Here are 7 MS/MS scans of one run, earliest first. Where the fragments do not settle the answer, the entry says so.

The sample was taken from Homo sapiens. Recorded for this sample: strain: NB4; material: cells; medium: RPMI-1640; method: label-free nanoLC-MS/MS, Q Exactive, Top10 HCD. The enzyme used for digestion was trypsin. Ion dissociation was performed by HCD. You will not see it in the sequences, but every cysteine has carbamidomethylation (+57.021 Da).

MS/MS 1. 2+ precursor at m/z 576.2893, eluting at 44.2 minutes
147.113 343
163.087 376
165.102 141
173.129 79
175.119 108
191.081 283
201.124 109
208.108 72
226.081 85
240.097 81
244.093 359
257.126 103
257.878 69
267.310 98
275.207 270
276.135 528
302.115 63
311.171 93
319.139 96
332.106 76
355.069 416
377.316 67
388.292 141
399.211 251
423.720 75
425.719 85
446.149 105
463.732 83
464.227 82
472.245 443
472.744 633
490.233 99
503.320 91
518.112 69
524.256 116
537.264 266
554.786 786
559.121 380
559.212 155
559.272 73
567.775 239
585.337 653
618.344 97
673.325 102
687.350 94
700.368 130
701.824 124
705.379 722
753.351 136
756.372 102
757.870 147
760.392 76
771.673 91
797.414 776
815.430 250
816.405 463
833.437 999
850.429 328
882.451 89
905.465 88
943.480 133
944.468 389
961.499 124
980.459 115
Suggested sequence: (carb)-FQQSDDLKK, almost certain, 99%
Mods: carbamylation on the N-terminus; Formula: C49H78N14O18; Observed mass: 1150.564 Da
Peak annotations:
833.437	y7
705.379	y6
472.744	y8-NH3++
816.405	y7-NH3
472.245	y8-H2O++
944.468	y8-NH3
163.087	a1
147.113	y1
191.081	b1
275.207	y2
815.430	y7-H2O
567.775	prec-NH3++
388.292	y3
943.480	y8-H2O
961.499	y8
446.149	int. QSDD
257.126	int. QQ
618.344	y5
319.139	b2
503.320	y4
302.115	b2-NH3

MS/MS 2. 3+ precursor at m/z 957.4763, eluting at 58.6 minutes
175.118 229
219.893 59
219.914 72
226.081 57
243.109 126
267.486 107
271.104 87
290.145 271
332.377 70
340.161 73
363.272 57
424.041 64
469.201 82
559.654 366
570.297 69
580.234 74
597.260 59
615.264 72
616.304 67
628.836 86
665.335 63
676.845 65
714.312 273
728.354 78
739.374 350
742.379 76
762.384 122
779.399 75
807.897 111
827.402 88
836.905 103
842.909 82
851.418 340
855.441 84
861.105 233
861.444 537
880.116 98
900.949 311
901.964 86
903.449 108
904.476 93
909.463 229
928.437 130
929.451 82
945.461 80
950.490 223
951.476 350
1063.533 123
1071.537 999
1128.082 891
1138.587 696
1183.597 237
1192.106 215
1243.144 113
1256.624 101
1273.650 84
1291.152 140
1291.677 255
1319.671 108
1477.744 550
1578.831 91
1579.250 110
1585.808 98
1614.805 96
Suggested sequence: GSSGPTQINQVVSHPNQPLTITAHDDR picked at isotope +1, highly likely, 90%
Mods: none; Formula: C120H193N39O43; Observed mass: 2869.407 Da (M+1 peak)
Peak annotations:
1071.537	y19++
1128.082	y20++
1138.587	y10
1477.744	y13
739.374	y13++
951.476	prec-NH3+++
851.418	y15++
900.949	y16++
714.312	y6
290.145	y2
1183.597	y21-NH3++
175.118	y1
950.490	y17++
1192.106	y21++
1291.152	y23++
928.437	y8
243.109	int. NQ
807.897	y14++
1319.671	y24++
880.116	y24+++
1614.805	y14
827.402	y7
271.104	b4-H2O
469.201	b6-H2O
842.909	y15-NH3++
728.354	b8
340.161	int. PNQ
615.264	b7
597.260	b7-H2O

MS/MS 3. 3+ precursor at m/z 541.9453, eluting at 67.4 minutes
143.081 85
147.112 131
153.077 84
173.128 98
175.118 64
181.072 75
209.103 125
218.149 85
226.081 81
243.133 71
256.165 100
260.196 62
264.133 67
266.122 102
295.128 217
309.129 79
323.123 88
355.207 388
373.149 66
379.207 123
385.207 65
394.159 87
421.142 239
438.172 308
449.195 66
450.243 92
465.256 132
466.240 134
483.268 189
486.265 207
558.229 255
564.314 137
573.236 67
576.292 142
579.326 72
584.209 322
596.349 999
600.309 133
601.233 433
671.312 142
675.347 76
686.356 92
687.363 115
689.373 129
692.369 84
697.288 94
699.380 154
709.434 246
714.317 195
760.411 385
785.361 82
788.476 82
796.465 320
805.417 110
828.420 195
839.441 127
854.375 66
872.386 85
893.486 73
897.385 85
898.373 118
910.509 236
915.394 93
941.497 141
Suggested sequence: (carb)-HQEYLNSILQHAK, almost certain, 99%
Mods: carbamylation on the N-terminus; Formula: C71H110N22O22; Observed mass: 1622.814 Da
Peak annotations:
596.349	y5
601.233	b4
355.207	y3
584.209	b4-NH3
796.465	y7
438.172	b3
709.434	y6
421.142	b3-NH3
910.509	y8
714.317	b5
483.268	y4
466.240	y4-NH3
465.256	y4-H2O
147.112	y1
209.103	int. HA
379.207	int. LQH
898.373	b7-NH3
266.122	int. QH
697.288	b5-NH3
915.394	b7
450.243	int. LQHA
897.385	b7-H2O
218.149	y2
153.077	a1
309.129	b2
181.072	b1
893.486	y8-NH3
579.326	y5-NH3
573.236	a4
449.195	b7-H2O++

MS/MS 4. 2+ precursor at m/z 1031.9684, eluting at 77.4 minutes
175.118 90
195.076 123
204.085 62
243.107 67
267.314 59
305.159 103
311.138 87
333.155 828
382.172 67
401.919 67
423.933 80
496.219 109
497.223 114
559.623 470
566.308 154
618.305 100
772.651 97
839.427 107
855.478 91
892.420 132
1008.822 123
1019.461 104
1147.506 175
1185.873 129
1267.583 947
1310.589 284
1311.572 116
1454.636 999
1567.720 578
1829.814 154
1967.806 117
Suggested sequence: NAFYIGSYQQCIN(deam)EAQR, less likely, 30% / NAFYIGSYQQCINEAQ(deam)R, less likely, 30% / NAFYIGSYQQ(deam)CINEAQR, less likely, 25%
Observed mass: 2061.922 Da
Peak annotations, taking the likeliest candidate:
1454.636	y12
333.155	b3
1567.720	y13
1310.589	y10
1147.506	y9
496.219	b4
1019.461	y8
305.159	a3
175.118	y1
311.138	int. FY

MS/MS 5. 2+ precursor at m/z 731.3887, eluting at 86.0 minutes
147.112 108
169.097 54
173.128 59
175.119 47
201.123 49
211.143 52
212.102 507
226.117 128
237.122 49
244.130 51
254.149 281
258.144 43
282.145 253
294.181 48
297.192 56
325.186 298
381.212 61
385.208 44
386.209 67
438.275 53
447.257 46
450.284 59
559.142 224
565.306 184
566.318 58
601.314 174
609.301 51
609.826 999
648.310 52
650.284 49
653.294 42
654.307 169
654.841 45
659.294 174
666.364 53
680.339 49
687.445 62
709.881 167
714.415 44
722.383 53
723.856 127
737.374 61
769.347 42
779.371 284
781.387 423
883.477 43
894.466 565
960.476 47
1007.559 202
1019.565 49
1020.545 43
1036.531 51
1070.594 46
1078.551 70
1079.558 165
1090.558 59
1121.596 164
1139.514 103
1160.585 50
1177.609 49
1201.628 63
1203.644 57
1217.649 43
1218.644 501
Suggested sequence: (carb)-SLPNILTDDRFK, almost certain, 99%
Mods: carbamylation on the N-terminus; Formula: C64H104N18O21; Observed mass: 1460.763 Da
Peak annotations:
609.826	y10++
894.466	y7
212.102	int. PN
1218.644	y10
781.387	y6
325.186	int. LPN
1007.559	y8
565.306	y4
601.314	y10-NH3++
1121.596	y9
226.117	b2-H2O
147.112	y1
1201.628	y10-NH3
450.284	y3
722.383	prec-H2O++
666.364	y11++
211.143	int. LP
244.130	b2
680.339	y5
294.181	y2

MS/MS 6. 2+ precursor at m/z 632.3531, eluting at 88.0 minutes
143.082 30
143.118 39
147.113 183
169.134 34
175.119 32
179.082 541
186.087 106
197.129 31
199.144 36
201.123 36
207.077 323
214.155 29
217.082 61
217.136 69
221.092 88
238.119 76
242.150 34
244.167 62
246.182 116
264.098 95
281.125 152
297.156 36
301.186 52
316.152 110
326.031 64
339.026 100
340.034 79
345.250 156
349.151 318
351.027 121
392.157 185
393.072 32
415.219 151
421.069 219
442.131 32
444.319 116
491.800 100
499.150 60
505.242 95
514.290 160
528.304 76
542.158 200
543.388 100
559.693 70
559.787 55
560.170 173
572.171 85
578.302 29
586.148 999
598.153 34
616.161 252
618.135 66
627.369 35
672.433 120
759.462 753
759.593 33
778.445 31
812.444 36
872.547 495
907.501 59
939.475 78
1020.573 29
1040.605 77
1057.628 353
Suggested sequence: (carb)-YGQISEVVVVK, almost certain, 99%
Mods: carbamylation on the N-terminus; Formula: C57H94N14O18; Observed mass: 1262.692 Da
Peak annotations:
759.462	y7
179.082	a1
872.547	y8
1057.628	y10
207.077	b1
392.157	b3
147.113	y1
345.250	y3
415.219	int. SEVV
672.433	y6
444.319	y4
246.182	y2
316.152	int. SEV
186.087	int. GQ
491.800	y9-H2O++
543.388	y5
505.242	b4
264.098	b2
1040.605	y10-NH3
217.082	int. SE
199.144	int. VV
201.123	int. IS
242.150	int. QI
214.155	int. QI-CO

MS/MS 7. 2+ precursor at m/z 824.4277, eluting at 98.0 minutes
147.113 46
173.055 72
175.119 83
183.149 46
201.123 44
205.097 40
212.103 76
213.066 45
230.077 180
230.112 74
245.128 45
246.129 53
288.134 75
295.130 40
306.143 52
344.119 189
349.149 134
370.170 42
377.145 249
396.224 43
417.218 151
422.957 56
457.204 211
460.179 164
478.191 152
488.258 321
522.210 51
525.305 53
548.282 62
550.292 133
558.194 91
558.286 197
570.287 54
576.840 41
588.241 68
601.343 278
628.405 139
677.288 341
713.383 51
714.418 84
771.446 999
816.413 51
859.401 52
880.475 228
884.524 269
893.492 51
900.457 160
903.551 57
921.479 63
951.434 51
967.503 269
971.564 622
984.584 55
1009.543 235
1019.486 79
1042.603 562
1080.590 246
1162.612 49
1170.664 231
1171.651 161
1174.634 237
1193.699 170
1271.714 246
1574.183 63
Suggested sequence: (carb)-EGFTQASLGLLANQR, almost certain, 99%
Mods: carbamylation on the N-terminus; Formula: C70H114N22O24; Observed mass: 1646.841 Da
Peak annotations:
771.446	y7
971.564	y9
1042.603	y10
677.288	b6
488.258	y4
601.343	y5
884.524	y8
377.145	b3
1271.714	y12
1170.664	y11
230.077	b2
460.179	b4-H2O
478.191	b4
417.218	y3
349.149	a3
714.418	y6
175.119	y1
212.103	int. TQ-H2O
288.134	int. GFT-H2O
230.112	int. TQ
173.055	b1
588.241	b5-H2O
306.143	int. GFT
859.401	b8-H2O
201.123	int. SL
205.097	int. GF